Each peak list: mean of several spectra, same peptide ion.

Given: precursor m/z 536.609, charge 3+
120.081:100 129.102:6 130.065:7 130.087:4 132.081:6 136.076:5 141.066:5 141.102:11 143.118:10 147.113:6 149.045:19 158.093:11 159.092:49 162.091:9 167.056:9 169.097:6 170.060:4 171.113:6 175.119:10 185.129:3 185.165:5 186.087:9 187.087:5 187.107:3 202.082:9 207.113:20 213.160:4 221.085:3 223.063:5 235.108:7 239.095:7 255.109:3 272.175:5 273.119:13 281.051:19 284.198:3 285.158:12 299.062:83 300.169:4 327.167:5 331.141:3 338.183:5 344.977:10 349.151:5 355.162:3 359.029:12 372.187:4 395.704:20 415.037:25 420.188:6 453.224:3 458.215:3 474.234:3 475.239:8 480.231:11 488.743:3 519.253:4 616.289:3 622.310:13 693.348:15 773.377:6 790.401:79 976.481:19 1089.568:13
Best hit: FSNAVLWPAFHYR
Est. probability: 0.99
Mods: none; Monoisotopic mass: 1606.8045 Da; Bond coverage: 11 of 12; Source protein: Trehalose-6-phosphate synthase (otsA, P31677); Location: 80-92
Peak identities:
120.081	immonium F
790.401	y6+
159.092	immonium W
207.113	a2+
395.704	y6++
976.481	y7+
693.348	y5+
622.310	y4+
1089.568	y8+
273.119	int SNA
285.158	int NAV
141.102	int PA-CO
158.093	y1-NH3+
480.231	y7-NH3++
175.119	y1+
143.118	int AV-CO
186.087	int NA
202.082	int SN
475.239	y3+
235.108	b2+
171.113	int AV
169.097	int PA
420.188	b4+
773.377	y6-NH3+
185.165	int VL-CO
136.076	immonium Y
349.151	b3+
272.175	int LW-CO
338.183	y2+
519.253	b5+
372.187	int SNAV
300.169	int LW
213.160	int VL
488.743	y7++
331.141	b3-H2O+
458.215	y3-NH3+
284.198	int AVL
453.224	int PAFH
616.289	int PAFHY
255.109	int SNA-H2O

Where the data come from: The biological material was derived from Escherichia coli. Method used for fragmentation: HCD.